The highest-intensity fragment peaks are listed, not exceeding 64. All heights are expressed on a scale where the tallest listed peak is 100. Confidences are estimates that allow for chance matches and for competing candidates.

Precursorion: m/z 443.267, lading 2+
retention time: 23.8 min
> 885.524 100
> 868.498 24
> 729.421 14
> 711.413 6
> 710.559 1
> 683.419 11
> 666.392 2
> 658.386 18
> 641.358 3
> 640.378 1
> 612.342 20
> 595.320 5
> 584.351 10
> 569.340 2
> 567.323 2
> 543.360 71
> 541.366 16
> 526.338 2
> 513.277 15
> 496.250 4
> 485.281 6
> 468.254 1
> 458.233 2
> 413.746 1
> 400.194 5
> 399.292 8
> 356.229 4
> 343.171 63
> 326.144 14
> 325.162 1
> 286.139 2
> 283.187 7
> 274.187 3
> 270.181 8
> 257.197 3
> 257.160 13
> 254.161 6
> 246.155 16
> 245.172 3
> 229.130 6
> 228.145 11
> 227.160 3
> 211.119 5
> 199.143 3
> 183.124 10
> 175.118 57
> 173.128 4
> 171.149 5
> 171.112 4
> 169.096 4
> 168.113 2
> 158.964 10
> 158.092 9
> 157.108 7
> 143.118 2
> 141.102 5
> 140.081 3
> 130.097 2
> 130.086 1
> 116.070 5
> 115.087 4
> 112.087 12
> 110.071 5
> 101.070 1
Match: RADGIVVR
Reliability: very strong
Modified residues: none
Elemental formula: C37H68N14O11
Bonds covered: 7 of 7
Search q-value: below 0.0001
Stretches of unproven order: none
Annotated peaks: 175.12 [y1], 274.19 [y2], 543.36 [y5], 658.39 [y6], 729.42 [y7], 228.15 [b2], 343.17 [b3], 400.19 [b4], 513.28 [b5], 612.34 [b6], 711.41 [b7], 157.11 [y1-H2O], 158.09 [y1-NH3], 257.16 [y2-NH3], 356.23 [y3-NH3], 526.34 [y5-NH3], 640.38 [y6-H2O], 641.36 [y6-NH3], 211.12 [b2-NH3], 325.16 [b3-H2O], 326.14 [b3-NH3], 496.25 [b5-NH3], 595.32 [b6-NH3], 485.28 [a5], 584.35 [a6], 683.42 [a7], 885.52 [precursor], 143.12 [int(GI-CO)], 171.11 [int(GI)], 171.15 [int(VV-CO)], 199.14 [int(VV)], 270.18 [int(GIV)], 286.14 [int(DGI)], 112.09 [Imm-R-NH3]

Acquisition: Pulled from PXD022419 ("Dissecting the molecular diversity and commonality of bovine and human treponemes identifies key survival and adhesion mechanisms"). Sample details: material: cell pellet. The digestion used trypsin. Acquisition instrument: Q Exactive.